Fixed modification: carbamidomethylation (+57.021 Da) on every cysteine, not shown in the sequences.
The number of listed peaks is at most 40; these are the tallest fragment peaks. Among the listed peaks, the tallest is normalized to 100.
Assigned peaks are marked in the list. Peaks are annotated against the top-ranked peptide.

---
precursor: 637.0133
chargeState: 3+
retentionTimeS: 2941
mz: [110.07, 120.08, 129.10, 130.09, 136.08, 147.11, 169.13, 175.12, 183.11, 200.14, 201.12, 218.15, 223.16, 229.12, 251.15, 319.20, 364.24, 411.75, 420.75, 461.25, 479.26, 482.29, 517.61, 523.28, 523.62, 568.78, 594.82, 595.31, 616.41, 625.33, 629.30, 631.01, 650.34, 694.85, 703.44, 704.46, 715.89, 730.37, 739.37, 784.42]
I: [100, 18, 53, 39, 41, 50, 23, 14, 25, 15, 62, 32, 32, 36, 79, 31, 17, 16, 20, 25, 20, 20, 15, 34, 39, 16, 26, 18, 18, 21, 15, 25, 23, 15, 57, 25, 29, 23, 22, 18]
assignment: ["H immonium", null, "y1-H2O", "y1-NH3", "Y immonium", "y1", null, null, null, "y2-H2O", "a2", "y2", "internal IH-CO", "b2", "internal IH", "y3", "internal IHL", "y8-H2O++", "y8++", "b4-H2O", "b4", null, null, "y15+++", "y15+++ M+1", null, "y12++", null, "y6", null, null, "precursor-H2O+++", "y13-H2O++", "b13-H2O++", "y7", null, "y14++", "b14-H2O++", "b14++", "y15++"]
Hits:
  EVIHLEAGGYHSLALTAK (99%)
Modified residues: none; Monoisotopic mass: 1908.0105 Da; Precursor error: +4.0 ppm; Intensity explained: 83%; Protein: Alsin (ALS2, Q96Q42); Protein positions: 560-577; Taxon: Homo sapiens

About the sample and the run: Biological source: Homo sapiens. Digestion enzyme: trypsin. Fragmented by HCD.